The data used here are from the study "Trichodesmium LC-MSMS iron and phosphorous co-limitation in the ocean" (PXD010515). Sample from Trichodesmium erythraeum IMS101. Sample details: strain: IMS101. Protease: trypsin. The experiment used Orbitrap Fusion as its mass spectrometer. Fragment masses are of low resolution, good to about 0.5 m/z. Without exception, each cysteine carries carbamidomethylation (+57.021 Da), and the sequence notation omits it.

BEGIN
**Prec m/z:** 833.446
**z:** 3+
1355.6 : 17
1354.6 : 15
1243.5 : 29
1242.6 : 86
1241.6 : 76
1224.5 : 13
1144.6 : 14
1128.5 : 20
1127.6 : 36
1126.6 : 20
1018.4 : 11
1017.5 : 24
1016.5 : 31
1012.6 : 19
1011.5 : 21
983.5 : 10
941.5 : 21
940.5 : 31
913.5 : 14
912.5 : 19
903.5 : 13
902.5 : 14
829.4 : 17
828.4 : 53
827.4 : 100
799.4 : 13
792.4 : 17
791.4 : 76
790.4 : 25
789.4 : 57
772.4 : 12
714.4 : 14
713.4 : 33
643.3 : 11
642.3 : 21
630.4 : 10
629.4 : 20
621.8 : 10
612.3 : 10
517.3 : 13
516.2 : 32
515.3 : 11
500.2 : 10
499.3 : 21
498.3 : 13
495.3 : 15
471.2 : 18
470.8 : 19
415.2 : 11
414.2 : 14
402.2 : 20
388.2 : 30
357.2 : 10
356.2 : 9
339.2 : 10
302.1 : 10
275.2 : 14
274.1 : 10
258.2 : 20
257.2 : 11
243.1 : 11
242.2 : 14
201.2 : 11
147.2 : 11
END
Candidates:
#1 RPQLFANLADDLQNICIQLQK [99%]
Calculated mass: 2497.3111 Da
Matched intensity: 62%
From protein: Dynamin N-terminal domain-containing protein (Tery_4018, Q10XI8)
Peak assignments:
147.2  y1
275.2  y2
357.2  b6++
388.2  y3
414.2  b7++
470.8  b8++
495.3  b4
498.3  y4-H2O
499.3  y4-NH3
516.2  y4
517.3  y4 isotope
612.3  y5-NH3 or b11-H2O++
621.8  b11++
629.4  y5
630.4  y5 isotope
642.3  b5
643.3  b5 isotope
713.4  b6
714.4  b6 isotope
772.4  y6-NH3
789.4  y6
790.4  y6 isotope
799.4  a7 or b14++
827.4  b7
828.4  b7 isotope
902.5  y7
912.5  a8
940.5  b8
941.5  b8 isotope
1011.5  b9
1016.5  y8
1017.5  y8 isotope
1126.6  b10
1144.6  y9
1241.6  b11
1354.6  b12
1355.6  y11-NH3